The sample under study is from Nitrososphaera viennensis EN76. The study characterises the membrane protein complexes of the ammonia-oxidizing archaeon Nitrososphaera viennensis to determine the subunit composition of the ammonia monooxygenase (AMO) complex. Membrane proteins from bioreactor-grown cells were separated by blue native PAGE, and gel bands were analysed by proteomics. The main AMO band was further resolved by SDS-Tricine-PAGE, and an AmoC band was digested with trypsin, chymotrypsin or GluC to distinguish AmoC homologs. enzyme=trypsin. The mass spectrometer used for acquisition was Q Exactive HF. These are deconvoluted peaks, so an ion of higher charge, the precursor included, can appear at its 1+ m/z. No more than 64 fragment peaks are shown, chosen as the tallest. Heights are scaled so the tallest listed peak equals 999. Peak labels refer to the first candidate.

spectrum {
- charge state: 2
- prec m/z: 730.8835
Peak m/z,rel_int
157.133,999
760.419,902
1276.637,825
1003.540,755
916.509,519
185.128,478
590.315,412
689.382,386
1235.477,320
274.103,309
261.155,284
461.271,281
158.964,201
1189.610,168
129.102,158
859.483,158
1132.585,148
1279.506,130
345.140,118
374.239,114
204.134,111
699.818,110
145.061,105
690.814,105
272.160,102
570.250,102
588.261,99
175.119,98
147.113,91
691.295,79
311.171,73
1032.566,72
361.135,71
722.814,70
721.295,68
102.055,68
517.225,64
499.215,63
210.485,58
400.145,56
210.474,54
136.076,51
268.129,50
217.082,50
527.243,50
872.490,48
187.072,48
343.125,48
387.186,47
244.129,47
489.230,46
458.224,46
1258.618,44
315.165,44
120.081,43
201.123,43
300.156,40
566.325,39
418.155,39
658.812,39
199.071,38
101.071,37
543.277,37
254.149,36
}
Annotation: 147.113 (y1) | 204.134 (y2) | 261.155 (y3) | 374.239 (y4) | 461.271 (y5) | 590.315 (y6) | 689.382 (y7) | 760.419 (y8) | 859.483 (y9) | 916.509 (y10) | 1003.540 (y11) | 1132.585 (y12) | 1189.610 (y13) | 1276.637 (y14) | 185.128 (b2) | 272.160 (b3) | 458.224 (b5) | 129.102 (y1-H2O) | 244.129 (y3-NH3) | 1258.618 (y14-H2O) | 254.149 (b3-H2O) | 311.171 (b4-H2O) | 527.243 (b6-H2O) | 157.133 (a2) | 145.061 (internal SG) | 187.072 (internal GE) | 199.071 (internal ES-H2O) | 201.123 (internal IS) | 217.082 (internal ES) | 274.103 (internal SGE) | 300.156 (internal AVE) | 315.165 (internal SGVA) | 361.135 (internal SGES) | 387.186 (internal ISGE) | 102.055 (immonium E)
Proposed peptide: AISGESGVAVESIGGK
Estimated probability: 0.99
Formula: C61H105N17O24
Precursor mass error: +0.4 ppm
Matched intensity: 77%
Backbone bonds with an ion: 14 of 15
Source protein: Putative sensor protein (NVIE_001930, A0A060HLB0)
Location: 248-263
Residues the ladder does not order: A1-I2